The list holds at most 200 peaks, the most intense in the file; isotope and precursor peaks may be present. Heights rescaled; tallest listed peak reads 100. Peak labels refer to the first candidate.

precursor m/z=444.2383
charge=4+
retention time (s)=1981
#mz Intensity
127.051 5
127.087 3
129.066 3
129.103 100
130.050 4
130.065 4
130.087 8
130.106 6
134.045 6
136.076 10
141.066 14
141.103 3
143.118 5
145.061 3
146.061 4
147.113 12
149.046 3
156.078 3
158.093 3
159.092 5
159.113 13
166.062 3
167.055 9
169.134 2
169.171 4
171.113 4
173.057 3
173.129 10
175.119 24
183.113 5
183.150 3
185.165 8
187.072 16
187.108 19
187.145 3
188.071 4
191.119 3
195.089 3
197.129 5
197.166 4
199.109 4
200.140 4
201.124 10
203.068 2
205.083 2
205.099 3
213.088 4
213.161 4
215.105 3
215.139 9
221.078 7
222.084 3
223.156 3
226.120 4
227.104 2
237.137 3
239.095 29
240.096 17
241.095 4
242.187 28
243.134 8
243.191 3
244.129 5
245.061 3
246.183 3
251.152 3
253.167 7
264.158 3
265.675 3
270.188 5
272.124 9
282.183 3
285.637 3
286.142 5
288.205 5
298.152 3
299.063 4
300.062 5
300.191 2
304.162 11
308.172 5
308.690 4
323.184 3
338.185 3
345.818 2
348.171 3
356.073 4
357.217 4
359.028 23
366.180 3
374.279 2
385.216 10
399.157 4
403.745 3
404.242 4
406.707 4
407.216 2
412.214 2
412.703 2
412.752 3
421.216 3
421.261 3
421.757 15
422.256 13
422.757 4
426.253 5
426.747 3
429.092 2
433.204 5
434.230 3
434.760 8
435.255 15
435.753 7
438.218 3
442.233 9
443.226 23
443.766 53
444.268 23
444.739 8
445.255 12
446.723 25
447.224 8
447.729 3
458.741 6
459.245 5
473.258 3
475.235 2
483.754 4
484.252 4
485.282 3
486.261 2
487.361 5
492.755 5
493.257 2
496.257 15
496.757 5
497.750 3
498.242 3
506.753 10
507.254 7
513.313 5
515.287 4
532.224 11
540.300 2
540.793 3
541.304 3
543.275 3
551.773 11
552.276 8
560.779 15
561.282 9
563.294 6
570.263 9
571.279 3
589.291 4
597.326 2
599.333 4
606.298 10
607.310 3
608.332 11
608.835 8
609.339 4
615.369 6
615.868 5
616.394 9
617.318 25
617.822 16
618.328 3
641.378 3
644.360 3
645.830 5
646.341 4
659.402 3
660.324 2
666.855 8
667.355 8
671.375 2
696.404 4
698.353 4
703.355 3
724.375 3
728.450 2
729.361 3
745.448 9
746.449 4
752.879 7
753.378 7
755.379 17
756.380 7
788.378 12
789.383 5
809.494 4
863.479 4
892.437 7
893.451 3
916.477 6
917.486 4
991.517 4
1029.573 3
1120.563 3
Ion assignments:
129.10 → a1
242.19 → a2
617.32 → y10++
446.72 → y7++
175.12 → y1
755.38 → y6
617.82 → y10++ isotope
560.78 → y9++
496.26 → y8++
304.16 → y2
551.77 → y9-H2O++
570.26 → y4
442.23 → b4
272.12 → int(GDV)
561.28 → y9++ isotope
447.22 → y7++ isotope
667.36 → y11++ isotope
552.28 → y9-H2O++ isotope
666.86 → y11++
753.38 → y13++ isotope
892.44 → y7
756.38 → y6 isotope
752.88 → y13++
286.14 → int(LGD)
433.20 → y3
496.76 → y8++ isotope
698.35 → y5
243.19 → a2 isotope
724.38 → y12++
158.09 → y1-NH3
366.18 → int(EVH)
298.15 → y7+++
323.18 → int(HGK)
285.64 → y4++
541.30 → b5
618.33 → y10++ 2nd isotope
447.73 → y7++ 2nd isotope
Rank 1: [+57.0215]-VLGDVIEVHGKHEER (prob. 65%) / VLGD[+57.0215]VIEVHGKHEER (prob. 25%)
Positional isomers that this scan does not fully resolve.
Protein: Alpha-crystallin B chain (CRYAB, P02511); Protein positions: 93-107

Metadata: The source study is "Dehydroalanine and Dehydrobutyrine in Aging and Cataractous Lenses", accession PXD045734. Source species: Homo sapiens. Digestion enzyme: trypsin. The fragmentation method was HCD, and the measurements were made on Q Exactive.